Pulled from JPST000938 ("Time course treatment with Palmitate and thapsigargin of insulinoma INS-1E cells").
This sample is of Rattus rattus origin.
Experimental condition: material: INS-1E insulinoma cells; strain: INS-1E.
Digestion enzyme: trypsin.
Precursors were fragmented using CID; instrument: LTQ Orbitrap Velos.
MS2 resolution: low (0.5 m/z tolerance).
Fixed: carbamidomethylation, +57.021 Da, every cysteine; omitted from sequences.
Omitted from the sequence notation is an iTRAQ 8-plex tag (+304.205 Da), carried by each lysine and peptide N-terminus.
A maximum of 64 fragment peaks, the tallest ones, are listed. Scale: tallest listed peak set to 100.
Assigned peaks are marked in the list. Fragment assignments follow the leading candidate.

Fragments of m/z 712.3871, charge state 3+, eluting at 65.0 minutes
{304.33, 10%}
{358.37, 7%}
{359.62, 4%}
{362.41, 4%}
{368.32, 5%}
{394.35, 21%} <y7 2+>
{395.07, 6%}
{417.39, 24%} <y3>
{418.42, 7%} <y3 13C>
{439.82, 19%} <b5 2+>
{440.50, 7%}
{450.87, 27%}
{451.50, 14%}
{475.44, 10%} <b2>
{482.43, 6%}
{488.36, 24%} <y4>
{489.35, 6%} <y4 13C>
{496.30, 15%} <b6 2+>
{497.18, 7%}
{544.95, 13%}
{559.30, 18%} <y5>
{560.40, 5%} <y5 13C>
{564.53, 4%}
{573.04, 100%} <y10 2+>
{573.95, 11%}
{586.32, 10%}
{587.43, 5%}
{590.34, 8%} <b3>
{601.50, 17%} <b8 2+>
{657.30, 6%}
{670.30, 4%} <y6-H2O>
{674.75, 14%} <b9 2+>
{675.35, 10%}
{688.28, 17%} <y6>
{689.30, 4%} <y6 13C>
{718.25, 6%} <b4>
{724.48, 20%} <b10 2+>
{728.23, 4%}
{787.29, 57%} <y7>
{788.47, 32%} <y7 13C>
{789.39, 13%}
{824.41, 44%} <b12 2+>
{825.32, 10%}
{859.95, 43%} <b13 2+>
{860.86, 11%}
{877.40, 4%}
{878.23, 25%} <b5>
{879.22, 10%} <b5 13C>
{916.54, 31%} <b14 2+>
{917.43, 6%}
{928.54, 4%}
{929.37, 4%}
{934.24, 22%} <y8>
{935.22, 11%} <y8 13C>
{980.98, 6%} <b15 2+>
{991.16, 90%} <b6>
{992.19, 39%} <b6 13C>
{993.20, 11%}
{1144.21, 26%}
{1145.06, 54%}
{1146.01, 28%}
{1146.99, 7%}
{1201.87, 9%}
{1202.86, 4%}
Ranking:
1) GIDQCIPLFVEAALER [very strong, 99%]
Calculated mass: 2134.1399 Da | Error: -0.2 ppm | Matched intensity: 68% | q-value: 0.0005 | Precursor neutral mass: 2134.139 Da